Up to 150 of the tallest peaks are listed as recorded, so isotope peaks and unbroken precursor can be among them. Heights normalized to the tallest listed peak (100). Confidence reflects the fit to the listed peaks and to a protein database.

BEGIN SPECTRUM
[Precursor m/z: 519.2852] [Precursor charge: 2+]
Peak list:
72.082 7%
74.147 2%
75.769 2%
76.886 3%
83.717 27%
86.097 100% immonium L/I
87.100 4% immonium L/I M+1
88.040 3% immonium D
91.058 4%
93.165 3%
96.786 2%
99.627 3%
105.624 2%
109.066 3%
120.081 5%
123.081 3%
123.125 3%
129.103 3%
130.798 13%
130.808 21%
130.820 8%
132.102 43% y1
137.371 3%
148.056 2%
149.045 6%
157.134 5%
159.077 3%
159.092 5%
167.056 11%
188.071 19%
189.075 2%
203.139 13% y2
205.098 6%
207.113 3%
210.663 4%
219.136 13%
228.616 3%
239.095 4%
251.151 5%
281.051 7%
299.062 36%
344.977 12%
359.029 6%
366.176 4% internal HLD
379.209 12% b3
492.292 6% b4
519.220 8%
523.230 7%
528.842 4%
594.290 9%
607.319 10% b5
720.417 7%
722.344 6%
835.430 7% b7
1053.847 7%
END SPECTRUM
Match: LQHLDLDAL
Posterior probability: 98%
Other contenders: none in contention
Modified residues: none; Formula: C46H76N12O15; Theoretical neutral mass: 1036.5553 Da; Explained intensity: 39%; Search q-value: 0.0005; Species: Homo sapiens; Measured neutral mass: 1036.556 Da; Residues the ladder does not order: L1-H3, L6-D7

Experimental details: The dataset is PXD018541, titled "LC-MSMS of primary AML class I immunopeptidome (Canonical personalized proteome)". Material from Homo sapiens was analysed. Recorded for this sample: material: leukemic blasts; clinical group: acute myeloid leukemia; extract: MHC class I peptides. The peptides went into the measurement without being digested by a protease. MS used: Q Exactive HF.